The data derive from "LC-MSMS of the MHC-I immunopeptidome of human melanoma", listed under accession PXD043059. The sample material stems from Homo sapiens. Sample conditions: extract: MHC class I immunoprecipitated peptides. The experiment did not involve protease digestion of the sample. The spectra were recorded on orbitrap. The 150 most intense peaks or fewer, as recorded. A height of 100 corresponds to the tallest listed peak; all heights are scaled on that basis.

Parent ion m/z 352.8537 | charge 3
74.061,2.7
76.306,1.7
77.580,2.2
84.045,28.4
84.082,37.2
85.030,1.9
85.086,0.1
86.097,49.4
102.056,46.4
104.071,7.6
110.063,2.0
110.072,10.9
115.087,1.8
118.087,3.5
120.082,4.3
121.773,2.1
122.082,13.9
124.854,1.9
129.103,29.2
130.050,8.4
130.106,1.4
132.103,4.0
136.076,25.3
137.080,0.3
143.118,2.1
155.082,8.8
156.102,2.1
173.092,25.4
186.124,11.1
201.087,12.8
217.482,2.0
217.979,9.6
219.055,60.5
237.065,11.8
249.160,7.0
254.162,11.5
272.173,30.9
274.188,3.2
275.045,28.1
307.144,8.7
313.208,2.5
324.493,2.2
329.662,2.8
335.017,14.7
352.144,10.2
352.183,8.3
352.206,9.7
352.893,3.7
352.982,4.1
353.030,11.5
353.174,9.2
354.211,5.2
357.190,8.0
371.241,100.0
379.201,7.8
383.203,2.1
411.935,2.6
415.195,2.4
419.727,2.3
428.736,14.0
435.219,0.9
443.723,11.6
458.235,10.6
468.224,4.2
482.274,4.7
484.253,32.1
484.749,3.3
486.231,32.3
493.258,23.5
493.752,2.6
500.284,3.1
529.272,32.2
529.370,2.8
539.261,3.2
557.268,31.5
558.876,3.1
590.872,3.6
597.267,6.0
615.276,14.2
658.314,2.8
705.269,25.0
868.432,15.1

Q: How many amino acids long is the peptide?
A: It has 9 residues.

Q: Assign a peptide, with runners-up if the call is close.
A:
1. AEREAEPRV (confident)

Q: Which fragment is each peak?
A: Imm-E-18 = 84.045, Imm-E = 102.056, y1 = 118.087, a2 = 173.092, y3^2 = 186.124, b2 = 201.087, y2 = 274.188, b3 = 357.190, y3 = 371.241, internal EPR = 383.203, internal ERE = 415.195, y7-18^2 = 419.727, y7^2 = 428.736, a4 = 458.235, b4-18 = 468.224, y4-18 = 482.274, y8-18^2 = 484.253, b4 = 486.231, y8^2 = 493.258, y4 = 500.284, a5 = 529.272, b5-18 = 539.261, b5 = 557.268

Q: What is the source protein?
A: Fibrosin-1-like protein (FBRSL1, Q9HCM7), residues 817 to 825.